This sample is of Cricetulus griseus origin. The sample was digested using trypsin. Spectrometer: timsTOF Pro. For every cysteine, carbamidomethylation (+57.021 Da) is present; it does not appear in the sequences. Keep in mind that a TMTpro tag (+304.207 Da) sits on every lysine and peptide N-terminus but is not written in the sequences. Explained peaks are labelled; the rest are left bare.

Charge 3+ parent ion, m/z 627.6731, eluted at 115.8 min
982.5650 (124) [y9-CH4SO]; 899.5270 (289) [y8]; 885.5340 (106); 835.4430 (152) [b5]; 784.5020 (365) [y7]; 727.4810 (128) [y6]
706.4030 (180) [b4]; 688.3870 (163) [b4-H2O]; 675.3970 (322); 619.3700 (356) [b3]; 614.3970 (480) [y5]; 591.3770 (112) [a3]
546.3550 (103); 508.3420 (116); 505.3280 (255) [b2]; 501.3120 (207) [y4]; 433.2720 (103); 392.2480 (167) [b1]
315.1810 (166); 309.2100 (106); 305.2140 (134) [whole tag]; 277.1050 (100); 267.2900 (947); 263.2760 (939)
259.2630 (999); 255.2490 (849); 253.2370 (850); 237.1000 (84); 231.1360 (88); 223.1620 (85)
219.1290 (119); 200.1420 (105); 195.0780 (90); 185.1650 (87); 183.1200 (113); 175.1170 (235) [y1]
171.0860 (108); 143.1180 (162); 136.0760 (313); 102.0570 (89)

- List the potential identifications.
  {"SLNSEM(+15.99)DGILVNLR": "99%"}

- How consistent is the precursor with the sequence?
  Error in ppm: -1.2 (calculated m/z 627.6739).

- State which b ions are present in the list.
  b1, b2, b3, b4 and b5.